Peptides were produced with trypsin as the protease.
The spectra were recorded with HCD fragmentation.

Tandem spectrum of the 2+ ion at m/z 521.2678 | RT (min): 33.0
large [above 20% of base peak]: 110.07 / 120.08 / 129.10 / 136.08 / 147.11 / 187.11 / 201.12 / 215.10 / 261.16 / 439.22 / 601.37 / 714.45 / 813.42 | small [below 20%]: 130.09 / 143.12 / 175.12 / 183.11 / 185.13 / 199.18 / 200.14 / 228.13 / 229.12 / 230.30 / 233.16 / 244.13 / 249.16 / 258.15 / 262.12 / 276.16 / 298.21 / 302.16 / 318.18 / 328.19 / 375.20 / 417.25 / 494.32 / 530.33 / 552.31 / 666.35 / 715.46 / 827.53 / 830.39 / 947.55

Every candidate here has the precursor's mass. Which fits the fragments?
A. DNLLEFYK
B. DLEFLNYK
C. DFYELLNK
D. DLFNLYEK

Option D, DLFNLYEK. The number of matched b and y ions is 1 for A, 3 for B, 2 for C and 7 for D.

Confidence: 99%
Labelled peaks:
mz,ion
147.11,y1
276.16,y2
439.22,y3
552.31,y4
666.35,y5
813.42,y6
229.12,b2
129.10,y1-H2O
130.09,y1-NH3
258.15,y2-H2O
201.12,a2
375.20,int. LFN
120.08,imm F
136.08,imm Y